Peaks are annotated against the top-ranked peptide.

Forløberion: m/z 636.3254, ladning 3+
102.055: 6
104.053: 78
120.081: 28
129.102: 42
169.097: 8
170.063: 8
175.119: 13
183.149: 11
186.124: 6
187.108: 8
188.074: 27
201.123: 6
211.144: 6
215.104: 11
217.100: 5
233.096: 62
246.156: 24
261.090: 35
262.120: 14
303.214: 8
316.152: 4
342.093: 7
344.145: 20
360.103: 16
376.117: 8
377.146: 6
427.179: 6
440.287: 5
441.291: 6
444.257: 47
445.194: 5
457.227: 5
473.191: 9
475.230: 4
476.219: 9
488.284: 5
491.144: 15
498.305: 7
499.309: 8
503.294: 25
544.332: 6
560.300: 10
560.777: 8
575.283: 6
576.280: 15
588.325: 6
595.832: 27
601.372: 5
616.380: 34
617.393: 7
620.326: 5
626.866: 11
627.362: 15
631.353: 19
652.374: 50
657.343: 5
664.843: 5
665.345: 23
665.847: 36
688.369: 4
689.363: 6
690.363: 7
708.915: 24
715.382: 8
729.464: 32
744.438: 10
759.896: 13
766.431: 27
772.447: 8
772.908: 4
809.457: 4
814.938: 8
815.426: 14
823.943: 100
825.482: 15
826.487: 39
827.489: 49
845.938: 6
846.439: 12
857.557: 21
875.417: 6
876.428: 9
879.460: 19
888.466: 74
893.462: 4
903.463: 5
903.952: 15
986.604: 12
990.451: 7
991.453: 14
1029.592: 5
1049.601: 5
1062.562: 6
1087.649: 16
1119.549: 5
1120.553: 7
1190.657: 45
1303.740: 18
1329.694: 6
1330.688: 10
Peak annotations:
823.94  y14(2+)
104.05  imm(M)
888.47  y15(2+)
233.10  a2
652.37  y11(2+)
1190.66  y10
129.10  y1-H2O
261.09  b2
616.38  y5
729.46  y6
595.83  y10(2+)
766.43  y13(2+)
503.29  y4
708.92  y12(2+)
857.56  y7
344.15  internal DDI
879.46  y15-H2O(2+)
1303.74  y11
1087.65  y9
360.10  internal EDD
491.14  b4
815.43  y14-NH3(2+)
986.60  y8
473.19  internal EDDI
376.12  b3
814.94  y14-H2O(2+)
303.21  y2
342.09  internal EDD-H2O
102.06  imm(E)
544.33  y9(2+)
457.23  internal DDII
217.10  internal IC
Likeliest peptide: MEDDIICTEKIIAERK
Certainty: 99%
Modified residues: none
Formula: C80H139N21O28S2
Calculated mass: 1905.9540 Da
Precursor error: +0.2 ppm
Cleavages seen: 13 of 15
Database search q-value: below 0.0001
Observed mass: 1905.954 Da
Another precursor seems to contribute: VDFNVPLKDGEITNDAR, charge 3, m/z 634.99; its peaks: y1 175.12, b2 215.10, y2 246.16, b5 575.28, y6 689.36, y8 875.42, y9 990.45

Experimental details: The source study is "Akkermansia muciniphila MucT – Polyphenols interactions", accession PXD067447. organism=Akkermansia muciniphila ATCC BAA-835. Sample details: strain: MucT (ATCC BAA-835); material: cells; medium: basal medium; treatment: vehicle control; time: 12 h. Proteins were cut into peptides with trypsin. Fragmentation by HCD; spectra measured on Orbitrap Exploris 480.